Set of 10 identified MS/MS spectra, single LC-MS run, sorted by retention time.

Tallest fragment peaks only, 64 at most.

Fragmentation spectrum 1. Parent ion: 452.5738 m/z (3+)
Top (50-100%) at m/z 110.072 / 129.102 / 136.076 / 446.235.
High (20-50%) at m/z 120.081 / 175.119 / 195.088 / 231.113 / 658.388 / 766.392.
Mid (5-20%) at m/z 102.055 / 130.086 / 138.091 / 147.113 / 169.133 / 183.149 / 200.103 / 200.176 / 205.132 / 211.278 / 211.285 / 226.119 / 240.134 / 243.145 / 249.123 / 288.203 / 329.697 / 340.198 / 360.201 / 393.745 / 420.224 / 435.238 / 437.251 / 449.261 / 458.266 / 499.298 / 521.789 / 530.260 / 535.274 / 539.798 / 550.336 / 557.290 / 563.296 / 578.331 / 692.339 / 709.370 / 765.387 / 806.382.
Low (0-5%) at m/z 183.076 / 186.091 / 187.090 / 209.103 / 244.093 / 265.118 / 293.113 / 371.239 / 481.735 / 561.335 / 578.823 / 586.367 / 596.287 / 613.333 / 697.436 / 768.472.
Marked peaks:
- 102.055: immonium E
- 175.119: y1
- 226.119: b2-NH3
- 243.145: b2
- 288.203: y2
- 340.198: b3
- 371.239: y3-CH4SO
- 420.224: b4-NH3
- 435.238: y3
- 437.251: b4
- 499.298: y4-CH4SO
- 550.336: b5
- 557.290: y9++
- 563.296: y4
- 692.339: y5
- 806.382: y6
Peptide candidates: {"KNPPINEQM(ox)LR": "90%"}

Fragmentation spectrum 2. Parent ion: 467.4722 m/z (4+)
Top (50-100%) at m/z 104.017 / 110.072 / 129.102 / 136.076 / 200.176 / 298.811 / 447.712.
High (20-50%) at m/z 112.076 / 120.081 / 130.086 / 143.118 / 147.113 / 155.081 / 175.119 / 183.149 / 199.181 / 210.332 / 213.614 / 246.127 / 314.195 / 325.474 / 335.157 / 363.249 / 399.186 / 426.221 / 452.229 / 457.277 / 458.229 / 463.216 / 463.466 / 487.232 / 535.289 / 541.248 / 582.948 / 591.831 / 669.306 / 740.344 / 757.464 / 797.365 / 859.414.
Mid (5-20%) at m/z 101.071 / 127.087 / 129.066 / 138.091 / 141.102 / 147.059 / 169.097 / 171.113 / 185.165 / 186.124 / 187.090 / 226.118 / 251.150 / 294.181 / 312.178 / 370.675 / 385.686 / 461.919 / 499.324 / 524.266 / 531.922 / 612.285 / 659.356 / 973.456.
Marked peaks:
- 101.071: int. GA-CO
- 110.072: immonium H
- 127.087: int. PG-CO
- 129.066: int. GA
- 136.076: immonium Y
- 147.059: a1
- 155.081: int. PG
- 175.119: y1
- 213.614: y3++
- 226.118: int. PGA
- 246.127: a2
- 251.150: int. LH
- 298.811: y9+++
- 312.178: y2
- 335.157: y6++
- 370.675: y7++
- 385.686: b6-H2O++
- 399.186: y8++
- 426.221: y3
- 447.712: y9++
- 463.216: p-NH3++++
- 463.466: p-NH3++++ isotope
- 487.232: b8++
- 524.266: b4
- 531.922: y15+++
- 541.248: y4
- 612.285: y5
- 669.306: y6
- 740.344: y7
- 797.365: y8
- 859.414: b7
- 973.456: b8
Peptide candidates: {"C[+71.0371]VLHYTANPGAGADNHR": "90%"}

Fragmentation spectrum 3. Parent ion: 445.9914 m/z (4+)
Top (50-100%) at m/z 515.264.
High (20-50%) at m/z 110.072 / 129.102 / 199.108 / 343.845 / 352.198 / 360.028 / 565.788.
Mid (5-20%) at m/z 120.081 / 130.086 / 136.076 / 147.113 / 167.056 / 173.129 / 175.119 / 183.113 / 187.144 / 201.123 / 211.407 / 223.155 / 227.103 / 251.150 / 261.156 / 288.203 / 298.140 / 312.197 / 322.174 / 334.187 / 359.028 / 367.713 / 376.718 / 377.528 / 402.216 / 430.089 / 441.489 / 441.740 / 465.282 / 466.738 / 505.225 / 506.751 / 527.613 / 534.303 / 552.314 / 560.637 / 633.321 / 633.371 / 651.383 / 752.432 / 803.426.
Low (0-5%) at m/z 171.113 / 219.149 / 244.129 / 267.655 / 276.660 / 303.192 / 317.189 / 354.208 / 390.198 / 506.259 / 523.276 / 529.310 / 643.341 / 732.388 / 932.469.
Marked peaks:
- 110.072: immonium H
- 129.102: y1-H2O
- 130.086: y1-NH3
- 147.113: y1
- 171.113: int. AV
- 173.129: int. IS-CO
- 183.113: int. IS-H2O
- 187.144: a2
- 199.108: int. TP
- 201.123: int. IS
- 223.155: int. LH-CO
- 227.103: int. PE
- 244.129: y2-NH3
- 251.150: int. LH
- 261.156: y2
- 267.655: b5-H2O++
- 276.660: b5++
- 298.140: int. PEA
- 317.189: b6-H2O++
- 334.187: b3-H2O
- 343.845: y9+++
- 352.198: b3
- 367.713: b7-H2O++
- 376.718: b7++
- 377.528: y10+++
- 390.198: y3
- 402.216: y7++
- 441.489: p-H2O++++
- 441.740: p-NH3++++
- 465.282: b4
- 466.738: y8++
- 505.225: y4
- 506.259: y9-H2O++
- 506.751: y9-NH3++
- 515.264: y9++
- 534.303: b5-H2O
- 552.314: b5
- 560.637: y15+++
- 565.788: y10++
- 633.321: y5
- 633.371: b6-H2O
- 651.383: b6
- 732.388: y6
- 752.432: b7
- 803.426: y7
- 932.469: y8
Peptide candidates: {"TLHISVTPEAVKDENK": "99%"}

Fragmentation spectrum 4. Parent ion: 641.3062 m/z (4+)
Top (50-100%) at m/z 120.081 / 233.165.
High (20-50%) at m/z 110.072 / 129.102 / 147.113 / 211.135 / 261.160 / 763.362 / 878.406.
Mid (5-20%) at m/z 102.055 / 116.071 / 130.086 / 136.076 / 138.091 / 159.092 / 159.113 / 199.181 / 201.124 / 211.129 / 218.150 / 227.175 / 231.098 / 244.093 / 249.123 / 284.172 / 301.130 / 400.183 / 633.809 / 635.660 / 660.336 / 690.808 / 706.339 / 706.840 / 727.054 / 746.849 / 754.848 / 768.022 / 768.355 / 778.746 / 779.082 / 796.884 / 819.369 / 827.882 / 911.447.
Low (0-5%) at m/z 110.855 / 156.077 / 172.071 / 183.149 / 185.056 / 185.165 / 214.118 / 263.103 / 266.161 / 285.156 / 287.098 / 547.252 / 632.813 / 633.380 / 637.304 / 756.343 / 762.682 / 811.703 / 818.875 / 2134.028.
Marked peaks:
- 102.055: immonium E
- 110.072: immonium H
- 120.081: immonium F
- 129.102: y1-H2O
- 130.086: y1-NH3
- 136.076: immonium Y
- 147.113: y1
- 172.071: int. GN
- 201.124: int. TV
- 214.118: int. VN
- 231.098: int. TE
- 233.165: a2
- 244.093: int. EN
- 249.123: int. FT
- 261.160: b2
- 263.103: int. DF
- 266.161: y2-H2O
- 284.172: y2
- 285.156: int. IGN
- 287.098: int. GND
- 301.130: int. YH
- 400.183: int. IGND
- 632.813: y11-H2O++
- 660.336: b6
- 706.339: y12++
- 706.840: y12++ isotope
- 754.848: y13-NH3++
- 763.362: y13++
- 768.022: y20+++
- 768.355: y20+++ isotope
- 818.875: y14-H2O++
- 819.369: y14-NH3++
- 827.882: y14++
- 878.406: y15++
- 911.447: y7
Peptide candidates: {"LFIGNDFTENEGNTVNHNVYHK": "90%"}

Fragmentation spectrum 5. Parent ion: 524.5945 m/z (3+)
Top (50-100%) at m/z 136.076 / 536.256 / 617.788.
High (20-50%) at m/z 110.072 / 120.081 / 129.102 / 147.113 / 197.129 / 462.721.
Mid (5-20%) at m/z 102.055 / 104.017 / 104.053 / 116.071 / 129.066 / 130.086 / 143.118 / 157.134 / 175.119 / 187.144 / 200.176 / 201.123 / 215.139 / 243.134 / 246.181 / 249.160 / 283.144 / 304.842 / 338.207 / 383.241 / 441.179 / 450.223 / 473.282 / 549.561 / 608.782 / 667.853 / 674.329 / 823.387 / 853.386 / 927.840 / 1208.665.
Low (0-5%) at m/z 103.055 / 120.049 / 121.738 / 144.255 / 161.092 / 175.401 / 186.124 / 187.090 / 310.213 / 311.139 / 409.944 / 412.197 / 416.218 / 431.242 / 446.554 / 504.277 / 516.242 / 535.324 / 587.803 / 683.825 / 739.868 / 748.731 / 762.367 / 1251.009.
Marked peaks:
- 102.055: immonium E
- 110.072: immonium H
- 120.081: immonium F
- 129.102: y1-H2O
- 130.086: y1-NH3
- 136.076: immonium Y
- 147.113: y1
- 197.129: a2
- 246.181: y2
- 283.144: int. YF-CO
- 310.213: a3
- 311.139: int. YF
- 338.207: b3
- 383.241: y3
- 412.197: y6++
- 462.721: y7++
- 536.256: y8++
- 608.782: y9-H2O++
- 617.788: y9++
- 674.329: y10++
- 823.387: y6
Peptide candidates: {"[-17.0265]-QILYFTC[+71.0371]HEHVK": "90%"}

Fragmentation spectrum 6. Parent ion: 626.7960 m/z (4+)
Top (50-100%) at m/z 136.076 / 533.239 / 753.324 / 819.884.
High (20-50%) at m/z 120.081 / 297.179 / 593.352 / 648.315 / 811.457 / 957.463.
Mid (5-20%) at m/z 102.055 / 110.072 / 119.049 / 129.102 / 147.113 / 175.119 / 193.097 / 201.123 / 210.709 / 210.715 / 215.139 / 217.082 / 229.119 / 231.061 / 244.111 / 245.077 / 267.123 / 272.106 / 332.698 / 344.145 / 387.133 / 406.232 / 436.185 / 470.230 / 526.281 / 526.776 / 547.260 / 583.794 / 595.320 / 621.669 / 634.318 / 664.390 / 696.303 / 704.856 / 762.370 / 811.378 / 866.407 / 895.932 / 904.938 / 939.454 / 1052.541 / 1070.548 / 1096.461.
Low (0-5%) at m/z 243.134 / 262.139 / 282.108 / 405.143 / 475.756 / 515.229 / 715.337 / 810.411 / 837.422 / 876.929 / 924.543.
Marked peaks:
- 102.055: immonium E
- 110.072: immonium H
- 129.102: y1-H2O
- 136.076: immonium Y
- 147.113: y1
- 201.123: int. LD-CO
- 215.139: int. LT
- 217.082: int. TD
- 229.119: int. LD
- 231.061: int. DD
- 243.134: int. EL
- 244.111: int. PC[+71.0371]-CO
- 245.077: int. DE
- 262.139: y2
- 267.123: y4++
- 272.106: int. PC[+71.0371]
- 344.145: int. LDD
- 387.133: int. PC[+71.0371]D
- 436.185: y3
- 475.756: b8++
- 515.229: y4-H2O
- 526.281: b9++
- 533.239: y4
- 583.794: b10++
- 595.320: b5
- 648.315: b11++
- 696.303: y5
- 704.856: b12++
- 753.324: y6
- 762.370: b13++
- 811.378: b14-NH3++
- 819.884: b14++
- 837.422: b7
- 866.407: y7
- 895.932: b16-H2O++
- 904.938: b16++
- 1096.461: y9
Peptide candidates: {"TKEHVNQLTDELDDLGYPC[+71.0371]DK": "90%"}

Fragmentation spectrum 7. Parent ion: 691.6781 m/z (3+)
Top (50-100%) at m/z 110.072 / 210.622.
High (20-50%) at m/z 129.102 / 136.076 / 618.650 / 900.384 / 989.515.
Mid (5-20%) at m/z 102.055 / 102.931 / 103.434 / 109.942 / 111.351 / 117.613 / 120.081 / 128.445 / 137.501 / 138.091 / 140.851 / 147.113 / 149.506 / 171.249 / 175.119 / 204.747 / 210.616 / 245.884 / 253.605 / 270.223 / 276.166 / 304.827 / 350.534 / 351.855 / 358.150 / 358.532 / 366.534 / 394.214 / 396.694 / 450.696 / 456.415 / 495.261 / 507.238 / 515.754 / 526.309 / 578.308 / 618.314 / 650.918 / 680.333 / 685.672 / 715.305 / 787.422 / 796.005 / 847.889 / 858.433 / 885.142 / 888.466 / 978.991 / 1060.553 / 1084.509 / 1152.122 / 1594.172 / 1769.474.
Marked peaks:
- 102.055: immonium E
- 110.072: immonium H
- 120.081: immonium F
- 136.076: immonium Y
- 175.119: y1
- 276.166: y2
- 358.150: b3
- 394.214: y6++
- 450.696: b8++
- 495.261: y8++
- 507.238: b9++
- 526.309: y4
- 618.314: y16+++
- 685.672: p-H2O+++
- 715.305: b6
- 787.422: y6
- 858.433: y15++
- 888.466: y7
- 900.384: b8
- 989.515: y8
- 1060.553: y9
- 1084.509: b10
Peptide candidates: {"YGHDEIGQLATTFNHLTR": "99%"}

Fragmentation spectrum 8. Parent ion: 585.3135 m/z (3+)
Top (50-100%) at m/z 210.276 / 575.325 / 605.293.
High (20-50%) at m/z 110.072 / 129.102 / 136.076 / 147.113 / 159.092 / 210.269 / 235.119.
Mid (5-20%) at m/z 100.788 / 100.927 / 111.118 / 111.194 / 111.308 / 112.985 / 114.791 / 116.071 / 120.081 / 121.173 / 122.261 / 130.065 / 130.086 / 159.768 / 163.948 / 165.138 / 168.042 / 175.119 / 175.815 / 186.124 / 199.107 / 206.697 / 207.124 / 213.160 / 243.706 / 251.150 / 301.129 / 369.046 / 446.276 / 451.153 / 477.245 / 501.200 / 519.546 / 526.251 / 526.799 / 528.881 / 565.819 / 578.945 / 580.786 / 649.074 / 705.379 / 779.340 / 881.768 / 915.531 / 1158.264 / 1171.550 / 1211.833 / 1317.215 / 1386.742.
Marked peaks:
- 110.072: immonium H
- 120.081: immonium F
- 129.102: y1-H2O
- 130.086: y1-NH3
- 147.113: y1
- 159.092: immonium W
- 446.276: y3
- 477.245: int. PHLE
- 526.799: y8++
- 575.325: y9++
- 605.293: b5
- 915.531: y7
Peptide candidates: {"KFDVDPHLENIWIK": "90%"}

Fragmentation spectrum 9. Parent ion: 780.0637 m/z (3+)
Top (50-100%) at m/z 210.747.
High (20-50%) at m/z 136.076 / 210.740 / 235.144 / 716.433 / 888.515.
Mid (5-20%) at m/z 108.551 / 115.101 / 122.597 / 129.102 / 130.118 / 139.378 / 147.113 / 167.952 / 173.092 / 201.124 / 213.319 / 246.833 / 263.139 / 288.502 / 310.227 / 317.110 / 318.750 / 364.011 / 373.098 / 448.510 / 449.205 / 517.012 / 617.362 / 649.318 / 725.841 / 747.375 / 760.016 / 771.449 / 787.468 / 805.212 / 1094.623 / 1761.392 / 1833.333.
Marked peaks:
- 129.102: y1-H2O
- 136.076: immonium Y
- 147.113: y1
- 235.144: a2
- 263.139: b2
- 317.110: int. SDN
- 449.205: b4
- 617.362: y6
- 649.318: b6
- 716.433: y7
- 787.468: y8
- 888.515: y9
Peptide candidates: {"VYADVTGEVTSDNVTAVSAAIQK": "90%"}

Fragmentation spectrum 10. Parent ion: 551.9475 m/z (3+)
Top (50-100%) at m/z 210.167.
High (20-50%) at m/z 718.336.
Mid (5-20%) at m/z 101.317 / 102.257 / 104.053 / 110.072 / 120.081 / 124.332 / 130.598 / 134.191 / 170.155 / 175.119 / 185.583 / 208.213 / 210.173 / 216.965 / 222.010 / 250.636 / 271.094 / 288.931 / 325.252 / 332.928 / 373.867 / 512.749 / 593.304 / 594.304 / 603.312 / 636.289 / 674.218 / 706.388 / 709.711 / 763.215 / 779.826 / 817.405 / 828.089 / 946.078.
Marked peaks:
- 104.053: immonium M
- 110.072: immonium H
- 175.119: y1
- 593.304: b5
- 603.312: y5
- 706.388: b6
- 718.336: y6
- 817.405: y7
Peptide candidates: {"HDVLQLMVDEVAER": "90%"}

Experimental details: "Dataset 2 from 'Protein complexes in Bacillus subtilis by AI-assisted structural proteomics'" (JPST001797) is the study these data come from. Biological source: Bacillus subtilis subsp. subtilis str. 168. Whole-cell crosslinking mass spectrometry maps protein-protein interactions in Bacillus subtilis. Cells were crosslinked in suspension with the cleavable crosslinker DSSO, lysed, and this dataset covers the cell debris (insoluble) proteome, digested, enriched and fractionated by strong cation exchange and peptide size exclusion chromatography. Interactions were used to validate AlphaFold-Multimer structural models. In-cell DSSO crosslinking, lysis, insoluble debris fraction, tryptic digestion, SCX enrichment/fractionation then peptide SEC; LC-MS/MS on Q Exactive HF with Ultimate 3000 UHPLC. Sample details: strain: 168; material: cell debris (insoluble fraction); treatment: in-cell crosslinking with DSSO; fraction: SCX 14. The enzyme used for digestion was trypsin. Measurements were performed with Q Exactive HF as the instrument.